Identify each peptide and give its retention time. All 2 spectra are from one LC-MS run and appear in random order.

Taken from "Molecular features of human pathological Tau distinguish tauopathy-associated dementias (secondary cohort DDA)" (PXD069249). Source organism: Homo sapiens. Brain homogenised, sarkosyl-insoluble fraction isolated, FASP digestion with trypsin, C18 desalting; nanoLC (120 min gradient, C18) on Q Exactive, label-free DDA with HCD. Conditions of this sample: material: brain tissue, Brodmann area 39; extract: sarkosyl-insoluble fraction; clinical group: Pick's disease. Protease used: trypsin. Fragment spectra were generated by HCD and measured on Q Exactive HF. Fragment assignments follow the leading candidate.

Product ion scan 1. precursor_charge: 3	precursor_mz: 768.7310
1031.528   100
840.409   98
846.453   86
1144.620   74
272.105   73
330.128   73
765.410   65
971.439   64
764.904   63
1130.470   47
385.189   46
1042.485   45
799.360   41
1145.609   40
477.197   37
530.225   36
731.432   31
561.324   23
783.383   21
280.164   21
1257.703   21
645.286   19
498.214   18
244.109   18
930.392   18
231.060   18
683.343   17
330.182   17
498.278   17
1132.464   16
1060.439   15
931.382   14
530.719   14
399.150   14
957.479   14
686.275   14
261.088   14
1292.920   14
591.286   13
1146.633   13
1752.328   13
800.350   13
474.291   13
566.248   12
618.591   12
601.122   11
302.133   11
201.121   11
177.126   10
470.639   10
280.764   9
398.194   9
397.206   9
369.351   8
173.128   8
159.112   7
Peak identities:
ion	m/z
b(2)	231.06
a(3)	302.13
b(3)	330.13
PC(+71.04)I internal	385.19
y(4)	474.29
b(4)	477.20
y(5)	561.32
y(7)	731.43
y(14)^2	764.90
y(14)^2 iso1	765.41
y(8)	846.45
y(9)-17	957.48
y(10)	1031.53
y(11)	1144.62
y(12)	1257.70
Possible identities:
- DDVFLSVPC(+71.04)ILGQN(+0.98)GISDLVK (very high)
tR = 121.4 min

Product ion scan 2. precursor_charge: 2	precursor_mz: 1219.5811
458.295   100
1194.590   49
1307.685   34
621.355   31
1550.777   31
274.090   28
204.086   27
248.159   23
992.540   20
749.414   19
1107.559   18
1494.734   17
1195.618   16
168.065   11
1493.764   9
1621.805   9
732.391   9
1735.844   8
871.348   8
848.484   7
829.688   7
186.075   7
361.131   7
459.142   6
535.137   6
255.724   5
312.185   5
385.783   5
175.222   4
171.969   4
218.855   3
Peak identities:
ion	m/z
y(2)	248.16
WC(+71.04) internal	361.13
y(4)	458.30
y(5)	621.36
y(6)-17	732.39
y(6)	749.41
y(7)	848.48
b(8)-17	871.35
y(9)	992.54
y(10)	1107.56
y(11)	1194.59
y(12)	1307.69
y(13)	1493.76
y(14)	1550.78
y(15)	1621.81
y(16)	1735.84
Possible identities:
- GGLDWC(+71.04)NAGWLSDGSVQYPITK (very high)
tR = 93.5 min